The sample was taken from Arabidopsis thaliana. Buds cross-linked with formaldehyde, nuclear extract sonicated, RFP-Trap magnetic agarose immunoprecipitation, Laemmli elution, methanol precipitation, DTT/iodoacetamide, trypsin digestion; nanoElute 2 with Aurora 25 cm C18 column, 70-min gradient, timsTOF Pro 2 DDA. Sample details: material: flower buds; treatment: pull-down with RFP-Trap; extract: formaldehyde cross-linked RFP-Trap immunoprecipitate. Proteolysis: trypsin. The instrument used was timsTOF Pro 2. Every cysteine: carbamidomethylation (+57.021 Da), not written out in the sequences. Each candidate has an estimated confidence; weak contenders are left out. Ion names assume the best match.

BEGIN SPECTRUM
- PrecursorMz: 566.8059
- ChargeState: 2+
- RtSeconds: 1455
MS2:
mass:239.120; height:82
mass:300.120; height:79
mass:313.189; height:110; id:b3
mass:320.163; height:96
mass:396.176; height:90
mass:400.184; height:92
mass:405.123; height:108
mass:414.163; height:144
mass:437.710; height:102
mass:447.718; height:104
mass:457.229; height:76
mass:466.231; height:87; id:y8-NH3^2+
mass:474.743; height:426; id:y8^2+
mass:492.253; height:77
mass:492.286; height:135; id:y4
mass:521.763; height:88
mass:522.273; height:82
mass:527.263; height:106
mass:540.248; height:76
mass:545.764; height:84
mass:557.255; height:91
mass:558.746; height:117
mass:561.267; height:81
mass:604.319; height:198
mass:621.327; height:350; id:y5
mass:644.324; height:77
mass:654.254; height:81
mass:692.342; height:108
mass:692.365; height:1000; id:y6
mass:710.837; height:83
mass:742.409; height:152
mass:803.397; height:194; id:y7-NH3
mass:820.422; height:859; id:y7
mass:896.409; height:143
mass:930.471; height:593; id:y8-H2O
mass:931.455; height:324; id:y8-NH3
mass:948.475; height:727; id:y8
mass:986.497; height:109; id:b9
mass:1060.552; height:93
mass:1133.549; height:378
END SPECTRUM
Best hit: AIQQAETMIK
Chance of being right: 99%
Modifications: none; Elemental formula: C48H85N13O16S; Calculated monoisotopic mass: 1131.5958 Da; Intensity explained: 61%; Observed mass: 1131.597 Da